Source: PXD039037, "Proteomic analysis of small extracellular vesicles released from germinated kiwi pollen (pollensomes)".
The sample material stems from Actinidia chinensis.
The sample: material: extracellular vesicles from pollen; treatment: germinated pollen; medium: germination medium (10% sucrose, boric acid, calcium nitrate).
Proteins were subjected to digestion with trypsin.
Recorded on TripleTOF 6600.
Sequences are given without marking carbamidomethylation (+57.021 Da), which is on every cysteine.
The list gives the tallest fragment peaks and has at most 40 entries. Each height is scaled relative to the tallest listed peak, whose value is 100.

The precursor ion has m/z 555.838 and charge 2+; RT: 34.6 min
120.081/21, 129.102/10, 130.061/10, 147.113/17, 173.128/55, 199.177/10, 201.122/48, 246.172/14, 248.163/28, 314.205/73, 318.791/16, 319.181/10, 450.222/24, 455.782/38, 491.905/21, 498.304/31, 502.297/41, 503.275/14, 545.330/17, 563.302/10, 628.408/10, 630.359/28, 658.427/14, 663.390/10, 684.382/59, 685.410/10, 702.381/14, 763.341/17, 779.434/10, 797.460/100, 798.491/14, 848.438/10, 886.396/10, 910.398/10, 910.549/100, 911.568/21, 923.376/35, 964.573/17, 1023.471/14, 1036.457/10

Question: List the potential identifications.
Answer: SLILWHLTK (prob. 0.99)

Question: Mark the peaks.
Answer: y1-18 = 129.10, y1 = 147.11, a2 = 173.13, b2 = 201.12, y2 = 248.16, b3 = 314.21, y7^2 = 455.78, y4 = 498.30, y5 = 684.38, y6 = 797.46, y7 = 910.55, b8 = 964.57

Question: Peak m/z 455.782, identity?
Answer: m/z 455.782, ion y7^2, the last 7 residues (ILWHLTK), charge 2+.

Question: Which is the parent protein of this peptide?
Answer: Guanine nucleotide-binding protein subunit beta-like protein (CEY00_Acc26584, A0A2R6PU45), residues 39 to 47.